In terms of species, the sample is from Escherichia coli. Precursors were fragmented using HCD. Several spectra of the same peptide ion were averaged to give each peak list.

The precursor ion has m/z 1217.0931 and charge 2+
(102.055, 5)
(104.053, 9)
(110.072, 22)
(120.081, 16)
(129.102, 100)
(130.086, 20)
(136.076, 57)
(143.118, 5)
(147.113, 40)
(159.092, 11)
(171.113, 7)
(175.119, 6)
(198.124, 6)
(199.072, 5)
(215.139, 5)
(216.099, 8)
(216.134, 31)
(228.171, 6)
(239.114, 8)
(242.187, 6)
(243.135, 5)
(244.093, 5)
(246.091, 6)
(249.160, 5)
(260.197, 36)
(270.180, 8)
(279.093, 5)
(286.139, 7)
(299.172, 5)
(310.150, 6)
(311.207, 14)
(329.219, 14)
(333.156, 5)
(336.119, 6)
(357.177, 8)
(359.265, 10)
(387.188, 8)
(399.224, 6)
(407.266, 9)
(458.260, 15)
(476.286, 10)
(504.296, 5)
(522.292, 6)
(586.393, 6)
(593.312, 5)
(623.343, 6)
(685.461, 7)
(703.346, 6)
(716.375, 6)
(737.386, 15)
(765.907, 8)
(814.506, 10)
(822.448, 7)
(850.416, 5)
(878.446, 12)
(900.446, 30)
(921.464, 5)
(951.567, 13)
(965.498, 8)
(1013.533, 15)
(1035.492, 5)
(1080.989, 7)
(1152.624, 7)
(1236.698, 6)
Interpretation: LENM[+15.9949]FANMTEGEVHEVNIVLK
Confidence in the match: 60%
Other contenders: LENMFANM[+15.9949]TEGEVHEVNIVLK (prob. 35%)
Peak annotations for the leading candidate:
* 102.055 = imm E
* 104.053 = imm M
* 110.072 = imm H
* 120.081 = imm F
* 129.102 = y1-H2O
* 130.086 = y1-NH3
* 147.113 = y1
* 215.139 = a2
* 242.187 = y2-H2O
* 243.135 = b2
* 260.197 = y2
* 286.139 = int(GEV)
* 333.156 = int(FAN)
* 357.177 = b3
* 359.265 = y3
* 586.393 = y5
* 685.461 = y6
* 814.506 = y7
* 951.567 = y8
* 965.498 = y17^2
* 1236.698 = y11